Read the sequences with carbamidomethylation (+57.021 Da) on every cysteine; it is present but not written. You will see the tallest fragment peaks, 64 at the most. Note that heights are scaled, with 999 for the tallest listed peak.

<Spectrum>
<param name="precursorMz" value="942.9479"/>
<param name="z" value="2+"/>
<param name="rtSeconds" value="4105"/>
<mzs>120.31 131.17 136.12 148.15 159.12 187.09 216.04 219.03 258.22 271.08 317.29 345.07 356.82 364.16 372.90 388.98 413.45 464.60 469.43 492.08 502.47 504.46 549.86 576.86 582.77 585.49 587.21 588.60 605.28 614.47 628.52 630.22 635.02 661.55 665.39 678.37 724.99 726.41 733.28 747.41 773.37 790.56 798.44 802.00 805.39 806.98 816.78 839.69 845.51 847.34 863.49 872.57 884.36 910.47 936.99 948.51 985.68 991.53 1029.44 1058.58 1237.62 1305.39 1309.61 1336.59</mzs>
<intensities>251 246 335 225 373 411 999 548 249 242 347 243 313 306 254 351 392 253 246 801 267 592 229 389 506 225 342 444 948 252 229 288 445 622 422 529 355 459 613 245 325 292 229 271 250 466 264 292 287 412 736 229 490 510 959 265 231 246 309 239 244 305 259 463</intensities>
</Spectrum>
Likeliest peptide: SQEFLEEGGKLYVDAAE
ID confidence: 99%
PTMs: none
Error: +1.3 ppm
Intensity explained: 26%
Order not shown by the fragments: S1-Q2, G8-D14
Peaks accounted for: {"148.15": "y(1)", "219.03": "y(2)", "216.04": "b(2)", "345.07": "b(3)", "492.08": "b(4)", "605.28": "b(5)", "863.49": "b(7)", "798.44": "b(14)^2", "948.51": "y(9)-NH3", "587.21": "b(5)-H2O", "845.51": "b(7)-H2O", "317.29": "a(3)", "136.12": "immonium Y"}

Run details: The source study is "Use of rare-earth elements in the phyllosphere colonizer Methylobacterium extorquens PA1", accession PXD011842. Taxonomy: Methylorubrum extorquens PA1. The sample: strain: PA1; material: bacterial cells. Cleavage enzyme: trypsin. Note that the data were acquired on Orbitrap Fusion with HCD fragmentation. Low-resolution MS/MS; allow 0.5 m/z on fragment masses.